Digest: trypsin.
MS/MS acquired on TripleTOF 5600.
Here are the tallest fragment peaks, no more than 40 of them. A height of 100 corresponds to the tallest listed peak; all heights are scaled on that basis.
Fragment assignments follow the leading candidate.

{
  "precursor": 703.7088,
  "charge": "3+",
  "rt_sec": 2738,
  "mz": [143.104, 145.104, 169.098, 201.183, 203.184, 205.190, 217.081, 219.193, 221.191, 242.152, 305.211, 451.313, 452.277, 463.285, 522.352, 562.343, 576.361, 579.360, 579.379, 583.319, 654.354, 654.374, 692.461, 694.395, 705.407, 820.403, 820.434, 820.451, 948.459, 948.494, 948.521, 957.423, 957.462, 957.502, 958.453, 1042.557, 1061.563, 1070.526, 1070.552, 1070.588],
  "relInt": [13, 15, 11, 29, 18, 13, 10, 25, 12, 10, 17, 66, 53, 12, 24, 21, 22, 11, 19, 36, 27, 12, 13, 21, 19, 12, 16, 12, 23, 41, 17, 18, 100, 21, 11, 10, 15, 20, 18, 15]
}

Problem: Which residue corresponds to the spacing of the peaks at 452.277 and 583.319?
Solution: The residue mass of methionine (M) is 131.040, which matches the gap of 131.042.

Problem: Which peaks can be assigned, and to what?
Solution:
* 217.081 = int. SE
* 305.211 = intact tag
* 451.313 = y1
* 452.277 = b1
* 562.343 = y2-NH3
* 579.379 = y2
* 583.319 = b2
* 654.354 = b3
* 692.461 = y3
* 820.434 = y12-H2O++
* 957.462 = b6
* 1042.557 = a7
* 1070.552 = b7

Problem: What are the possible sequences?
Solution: (itraq8)-FMATSDLMSELQK(itraq8)
Certainty: 99%
Other candidates: -

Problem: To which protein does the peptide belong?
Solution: TATA-binding protein interacting (TIP20) domain-containing protein (CAND2, M3W9E7), residues 24 to 36.